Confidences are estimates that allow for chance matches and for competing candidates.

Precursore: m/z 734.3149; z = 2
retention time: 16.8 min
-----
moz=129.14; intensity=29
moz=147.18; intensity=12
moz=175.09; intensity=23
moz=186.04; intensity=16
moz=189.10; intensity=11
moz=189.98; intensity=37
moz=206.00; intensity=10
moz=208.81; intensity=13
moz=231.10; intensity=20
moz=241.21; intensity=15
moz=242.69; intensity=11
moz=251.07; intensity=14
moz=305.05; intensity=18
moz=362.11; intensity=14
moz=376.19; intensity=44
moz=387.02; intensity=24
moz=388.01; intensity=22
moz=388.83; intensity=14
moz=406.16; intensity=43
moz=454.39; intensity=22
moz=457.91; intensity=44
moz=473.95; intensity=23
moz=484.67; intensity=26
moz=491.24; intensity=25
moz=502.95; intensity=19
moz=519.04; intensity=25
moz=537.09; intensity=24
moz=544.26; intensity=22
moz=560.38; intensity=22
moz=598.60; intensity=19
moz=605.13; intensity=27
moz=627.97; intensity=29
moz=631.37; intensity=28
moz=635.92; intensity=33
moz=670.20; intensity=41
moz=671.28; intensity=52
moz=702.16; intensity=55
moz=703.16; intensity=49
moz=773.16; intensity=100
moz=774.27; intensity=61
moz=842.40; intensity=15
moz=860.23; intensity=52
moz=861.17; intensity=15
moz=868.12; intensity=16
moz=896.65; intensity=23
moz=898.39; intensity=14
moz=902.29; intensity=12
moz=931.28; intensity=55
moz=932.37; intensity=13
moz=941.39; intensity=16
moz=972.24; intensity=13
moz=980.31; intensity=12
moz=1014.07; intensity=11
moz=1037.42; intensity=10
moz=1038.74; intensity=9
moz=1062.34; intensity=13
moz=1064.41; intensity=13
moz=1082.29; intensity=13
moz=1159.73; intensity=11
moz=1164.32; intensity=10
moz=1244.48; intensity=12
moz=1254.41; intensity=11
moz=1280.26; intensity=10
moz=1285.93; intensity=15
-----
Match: [+42.0106]-M[+15.9949]DTMASPGKDNSR [firm, 99%]
PTMs: acetylation on the N-terminus and oxidation on M1
Molecular formula: C56H94N18O24S2
Calculated monoisotopic mass: 1466.6130 Da
Error: +1.5 ppm
Share of listed intensity explained: 37%
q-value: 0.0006
Protein: Importin subunit alpha (kpna6.L, Q70PC5)
Protein's organism: Xenopus laevis
Peak annotations: y1 175.09 | b1 189.98 | b2 305.05 | y3 376.19 | b3 406.16 | y4 491.24 | b4-H2O 519.04 | b4 537.09 | y7 773.16 | y7 iso1 774.27 | y8-H2O 842.40 | y8 860.23 | y8 iso1 861.17 | y9 931.28 | y9 iso1 932.37 | y10 1062.34

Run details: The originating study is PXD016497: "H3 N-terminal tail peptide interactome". Sample: Xenopus laevis. Conditions of this sample: material: egg extract; extract: biotinylated H3.3 N-terminal tail peptide pull-down, streptavidin beads. Proteolysis was carried out with trypsin. Mass spectrometer: Orbitrap Fusion. Fragmentation method: HCD. Fragment tolerance: 0.5 m/z.